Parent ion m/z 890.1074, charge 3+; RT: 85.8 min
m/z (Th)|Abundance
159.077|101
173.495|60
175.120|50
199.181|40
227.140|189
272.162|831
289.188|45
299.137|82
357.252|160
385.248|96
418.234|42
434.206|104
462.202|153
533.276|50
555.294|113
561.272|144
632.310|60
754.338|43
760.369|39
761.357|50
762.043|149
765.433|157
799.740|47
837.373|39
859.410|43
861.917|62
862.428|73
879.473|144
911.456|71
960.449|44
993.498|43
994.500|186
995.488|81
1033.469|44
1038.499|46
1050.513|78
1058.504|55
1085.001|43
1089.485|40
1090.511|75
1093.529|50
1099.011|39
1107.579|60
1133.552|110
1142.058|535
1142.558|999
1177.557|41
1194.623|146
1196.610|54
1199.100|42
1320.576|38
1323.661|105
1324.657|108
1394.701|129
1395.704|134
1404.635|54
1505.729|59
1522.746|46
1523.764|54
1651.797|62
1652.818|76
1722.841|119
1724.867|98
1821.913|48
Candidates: {"TGLIPSN(deam)YVAEQAESIDNPLHEAAK": "likely", "TGLIPSNYVAEQAESIDNPLHEAAK isolated at M+1": "long shot"}
The extra dalton could be deamidation or an isotope peak.
Protein: Osteoclast-stimulating factor 1 (OSTF1, Q8MJ49)
Residues: 58-82
Observed mass: 2667.300 Da
Peak identities (best match): 289.188: y3 +AAK; 418.234: y4 +E; 555.294: y5 +H; 765.433: y7 +PL; 879.473: y8 +N; 994.500: y9 +D; 1107.579: y10 +I; 1194.623: y11 +S; 1323.661: y12 +E; 1394.701: y13 +A; 1522.746: y14 +Q; 1651.797: y15 +E; 1722.841: y16 +A; 861.917: y16 2+; 1821.913: y17 +V; 911.456: y17 2+; 1050.513: y19 2+ +N(deam)Y; 1142.558: y21 2+ +PS; 1199.100: y22 2+ +I; 159.077: b2 +TG; 272.162: b3 +L; 385.248: b4 +I; 862.428: y8-NH3; 1505.729: y14-NH3; 1085.001: y20-H2O 2+; 1133.552: y21-H2O 2+; 357.252: a4; 1324.657: y12 isotope; 1395.704: y13 isotope

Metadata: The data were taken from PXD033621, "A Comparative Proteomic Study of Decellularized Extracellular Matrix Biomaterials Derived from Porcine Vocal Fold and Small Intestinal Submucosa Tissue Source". Biological source: Sus scrofa. Proteins were subjected to digestion with trypsin. Spectra from Orbitrap Fusion.